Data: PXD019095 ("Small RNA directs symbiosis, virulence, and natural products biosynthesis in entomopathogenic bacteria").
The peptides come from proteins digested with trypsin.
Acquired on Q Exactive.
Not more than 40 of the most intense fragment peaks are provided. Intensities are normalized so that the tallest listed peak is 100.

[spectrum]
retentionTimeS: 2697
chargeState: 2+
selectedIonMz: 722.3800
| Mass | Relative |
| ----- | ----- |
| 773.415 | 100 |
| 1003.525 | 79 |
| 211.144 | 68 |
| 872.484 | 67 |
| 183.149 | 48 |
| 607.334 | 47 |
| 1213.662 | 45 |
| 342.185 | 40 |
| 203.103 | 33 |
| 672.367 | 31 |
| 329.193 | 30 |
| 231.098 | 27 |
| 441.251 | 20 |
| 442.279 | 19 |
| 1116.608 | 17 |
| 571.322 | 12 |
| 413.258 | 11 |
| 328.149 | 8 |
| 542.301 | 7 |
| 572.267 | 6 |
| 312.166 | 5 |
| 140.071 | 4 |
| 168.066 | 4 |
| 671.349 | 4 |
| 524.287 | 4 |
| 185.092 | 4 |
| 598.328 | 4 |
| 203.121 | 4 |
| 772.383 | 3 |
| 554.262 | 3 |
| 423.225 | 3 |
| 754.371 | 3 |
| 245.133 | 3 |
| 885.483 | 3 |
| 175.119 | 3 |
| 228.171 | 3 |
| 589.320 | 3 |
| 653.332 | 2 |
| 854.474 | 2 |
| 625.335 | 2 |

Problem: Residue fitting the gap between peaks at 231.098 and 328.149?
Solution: The step is 97.051; proline (P) has residue mass 97.053 and matches it.

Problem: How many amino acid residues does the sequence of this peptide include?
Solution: 13 residues long.

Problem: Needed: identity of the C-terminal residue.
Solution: Arginine [R].

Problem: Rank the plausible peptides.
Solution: TEPLMVTTELPGR, probability 0.99

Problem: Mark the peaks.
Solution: {"175.119": "y1", "183.149": "int PL-CO", "203.103": "a2", "211.144": "int PL", "231.098": "b2", "245.133": "int LM", "312.166": "y3-NH3", "328.149": "b3", "329.193": "y3", "342.185": "int PLM", "423.225": "b4-H2O", "441.251": "int PLMV", "442.279": "y4", "542.301": "int PLMVT", "554.262": "b5-H2O", "571.322": "y5", "598.328": "y11-H2O^2", "607.334": "y11^2", "653.332": "b6-H2O", "671.349": "b6", "672.367": "y6", "773.415": "y7", "854.474": "y8-H2O", "872.484": "y8", "1003.525": "y9", "1116.608": "y10", "1213.662": "y11"}

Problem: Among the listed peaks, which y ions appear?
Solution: y1, y3, y4, y5, y6, y7, y8, y9, y10 and y11.